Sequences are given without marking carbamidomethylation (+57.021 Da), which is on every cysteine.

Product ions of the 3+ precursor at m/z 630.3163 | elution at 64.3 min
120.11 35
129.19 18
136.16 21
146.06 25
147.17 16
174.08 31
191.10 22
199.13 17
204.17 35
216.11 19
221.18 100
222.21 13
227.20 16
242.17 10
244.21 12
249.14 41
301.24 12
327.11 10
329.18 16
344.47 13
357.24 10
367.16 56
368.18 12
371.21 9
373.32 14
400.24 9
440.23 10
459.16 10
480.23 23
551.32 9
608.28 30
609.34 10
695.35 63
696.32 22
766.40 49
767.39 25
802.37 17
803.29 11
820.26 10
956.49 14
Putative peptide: TFLDQTGGLW(+3.99)ASGALYGK
Probability: 90%
Alternatives: nothing close
Chemical formula: C86H129N21O27
Error: -5.1 ppm
Explained intensity: 66%
Bond coverage: 9 of 17
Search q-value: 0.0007
Stretches of unproven order: T1-F2, L3-L9, G17-K18
Fragment matches: immonium F (120.11), y1-H2O (129.19), immonium Y (136.16), y2 (204.17), a2 (221.18), b2 (249.14), y3 (367.16), y3 isotope (368.18), y4 (480.23), y5 (551.32), y6 (608.28), y6 isotope (609.34), y7 (695.35), y7 isotope (696.32), y8 (766.40), y8 isotope (767.39), b8-H2O (802.37), b8-H2O isotope (803.29), y9 (956.49)

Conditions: Organism: Escherichia coli. Recorded for this sample: material: cell pellet; medium: Mueller-Hinton II broth; time: overnight culture. Cleaved with trypsin. Data were collected with HCD fragmentation on Orbitrap Fusion Lumos. Fragment m/z values are accurate only to about 0.5.